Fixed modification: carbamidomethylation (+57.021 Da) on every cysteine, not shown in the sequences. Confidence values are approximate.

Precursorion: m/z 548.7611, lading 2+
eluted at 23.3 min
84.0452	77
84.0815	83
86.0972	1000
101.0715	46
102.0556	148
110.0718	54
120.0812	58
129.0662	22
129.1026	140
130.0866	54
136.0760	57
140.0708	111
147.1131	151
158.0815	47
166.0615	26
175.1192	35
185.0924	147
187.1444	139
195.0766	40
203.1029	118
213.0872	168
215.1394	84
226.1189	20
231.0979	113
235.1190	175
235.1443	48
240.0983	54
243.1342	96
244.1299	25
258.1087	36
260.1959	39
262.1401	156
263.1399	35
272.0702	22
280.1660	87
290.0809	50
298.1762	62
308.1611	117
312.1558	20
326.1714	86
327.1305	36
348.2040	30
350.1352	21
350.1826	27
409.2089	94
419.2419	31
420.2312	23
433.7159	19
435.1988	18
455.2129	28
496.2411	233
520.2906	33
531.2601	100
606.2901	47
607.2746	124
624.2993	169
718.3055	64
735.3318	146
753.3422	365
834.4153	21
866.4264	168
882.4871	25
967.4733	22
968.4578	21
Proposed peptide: ETIEQSFDK (very strong, 99%)
Elemental formula: C47H73N11O19; Error: -0.7 ppm; Source protein: Ferrochelatase (hemH, Q7N0P6); Position in protein: 174-182; Neutral mass: 1095.508 Da; Order not shown by the fragments: none
Fragment matches:
84.0452	77 imm E-H2O
84.0815	83 imm K-NH3
86.0972	1000 imm L/I
101.0715	46 imm Q
102.0556	148 a1
110.0718	54 ?
120.0812	58 imm F
129.0662	22 ?
129.1026	140 y1-H2O
130.0866	54 y1-NH3
136.0760	57 ?
140.0708	111 ?
147.1131	151 y1
158.0815	47 ?
166.0615	26 ?
175.1192	35 ?
185.0924	147 ?
187.1444	139 int TI-CO
195.0766	40 ?
203.1029	118 a2
213.0872	168 b2-H2O
215.1394	84 int TI
226.1189	20 ?
231.0979	113 b2
235.1190	175 ?
235.1443	48 ?
240.0983	54 int EQ-H2O
243.1342	96 int IE
244.1299	25 y2-H2O
258.1087	36 int EQ
260.1959	39 ?
262.1401	156 y2
263.1399	35 y2 isotope
272.0702	22 ?
280.1660	87 ?
290.0809	50 ?
298.1762	62 ?
308.1611	117 ?
312.1558	20 ?
326.1714	86 b3-H2O
327.1305	36 ?
348.2040	30 ?
350.1352	21 int SFD
350.1826	27 ?
409.2089	94 y3
419.2419	31 ?
420.2312	23 ?
433.7159	19 y7²⁺
435.1988	18 ?
455.2129	28 b4-H2O
496.2411	233 y4
520.2906	33 ?
531.2601	100 ?
606.2901	47 y5-H2O
607.2746	124 y5-NH3
624.2993	169 y5
718.3055	64 ?
735.3318	146 y6-H2O
753.3422	365 y6
834.4153	21 ?
866.4264	168 y7
882.4871	25 ?
967.4733	22 y8
968.4578	21 ?

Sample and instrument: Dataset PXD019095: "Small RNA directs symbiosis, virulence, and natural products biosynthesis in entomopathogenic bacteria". The sample was obtained from Photorhabdus laumondii. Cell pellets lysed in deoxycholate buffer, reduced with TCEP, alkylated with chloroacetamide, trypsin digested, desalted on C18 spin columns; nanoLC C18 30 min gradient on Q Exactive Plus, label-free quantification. The digestion used trypsin.